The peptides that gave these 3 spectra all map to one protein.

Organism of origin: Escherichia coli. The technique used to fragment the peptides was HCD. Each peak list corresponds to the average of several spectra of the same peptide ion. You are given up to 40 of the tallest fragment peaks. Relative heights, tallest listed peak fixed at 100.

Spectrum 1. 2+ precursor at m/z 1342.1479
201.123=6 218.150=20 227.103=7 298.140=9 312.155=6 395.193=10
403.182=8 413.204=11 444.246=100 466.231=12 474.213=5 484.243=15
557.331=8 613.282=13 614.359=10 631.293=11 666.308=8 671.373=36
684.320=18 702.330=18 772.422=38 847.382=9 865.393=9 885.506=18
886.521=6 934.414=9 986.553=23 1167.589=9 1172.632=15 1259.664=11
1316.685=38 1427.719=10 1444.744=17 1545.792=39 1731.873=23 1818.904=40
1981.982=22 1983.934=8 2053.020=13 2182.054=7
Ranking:
#1 EVTTAEAYSWTQGSWTLTGGLPEAK (0.99)
Explained peaks:
218.15  y2
444.25  y4
557.33  y5
671.37  y7
772.42  y8
885.51  y9
986.55  y10
1172.63  y11
1259.66  y12
1316.69  y13
1444.74  y14
1545.79  y15
1731.87  y16
1818.90  y17
1981.98  y18
2053.02  y19
2182.05  y20
631.29  b6
702.33  b7
865.39  b8
1427.72  y14-NH3
312.16  b3-H2O
413.20  b4-H2O
484.24  b5-H2O
613.28  b6-H2O
684.32  b7-H2O
847.38  b8-H2O
934.41  b9-H2O
201.12  a2
227.10  internal PE
298.14  internal PEA
403.18  internal TTAE
886.52  y9 13C

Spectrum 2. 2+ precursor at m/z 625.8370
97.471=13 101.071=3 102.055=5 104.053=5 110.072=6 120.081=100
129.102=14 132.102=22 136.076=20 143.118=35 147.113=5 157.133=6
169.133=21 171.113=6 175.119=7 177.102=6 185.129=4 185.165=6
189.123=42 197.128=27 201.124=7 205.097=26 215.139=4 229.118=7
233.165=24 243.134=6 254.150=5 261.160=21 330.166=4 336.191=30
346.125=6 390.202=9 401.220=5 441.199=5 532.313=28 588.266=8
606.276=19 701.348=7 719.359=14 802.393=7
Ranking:
#1 FLETDIPVFGI (0.99)
Explained peaks:
132.10  y1
189.12  y2
336.19  y3
532.31  y5
261.16  b2
390.20  b3
606.28  b5
719.36  b6
171.11  y2-H2O
588.27  b5-H2O
701.35  b6-H2O
233.17  a2
169.13  internal PV-CO
177.10  internal FG-CO
197.13  internal PV
201.12  internal DI-CO
205.10  internal FG
215.14  internal LE-CO
229.12  internal DI
243.13  internal LE
330.17  internal TDI
346.13  internal ETD
401.22  internal PVFG
102.06  immonium E
120.08  immonium F

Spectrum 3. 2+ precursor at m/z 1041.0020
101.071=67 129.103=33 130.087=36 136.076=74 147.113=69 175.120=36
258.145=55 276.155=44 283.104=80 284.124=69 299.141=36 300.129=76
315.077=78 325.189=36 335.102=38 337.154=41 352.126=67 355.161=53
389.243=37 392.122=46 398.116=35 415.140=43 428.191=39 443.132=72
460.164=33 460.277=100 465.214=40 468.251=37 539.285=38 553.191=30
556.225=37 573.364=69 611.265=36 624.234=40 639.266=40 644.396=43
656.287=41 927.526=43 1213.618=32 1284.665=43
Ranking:
#1 GAQNGC(pyrocam)IIAGDNPDAALALEK (0.99)
Explained peaks:
147.11  y1
276.16  y2
389.24  y3
460.28  y4
573.36  y5
644.40  y6
927.53  y9
1213.62  y12
1284.67  y13
428.19  b5
129.10  y1-H2O
130.09  y1-NH3
258.15  y2-H2O
553.19  b6-H2O
101.07  a2
284.12  internal PDA
300.13  internal QNG
315.08  internal NGC(pyrocam)
355.16  internal PDAA
443.13  internal QNGC(pyrocam)
468.25  internal PDAAL
539.29  internal PDAALA

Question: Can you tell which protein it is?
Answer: Carbamoyl phosphate synthase small chain (carA, P0A6F1).

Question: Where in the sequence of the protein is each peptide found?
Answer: GAQNGCIIAGDNPDAALALEK (126-146), EVTTAEAYSWTQGSWTLTGGLPEAK (161-185), FLETDIPVFGI (258-268).

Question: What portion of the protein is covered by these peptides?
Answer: 57 of the 382 residues, or 15%.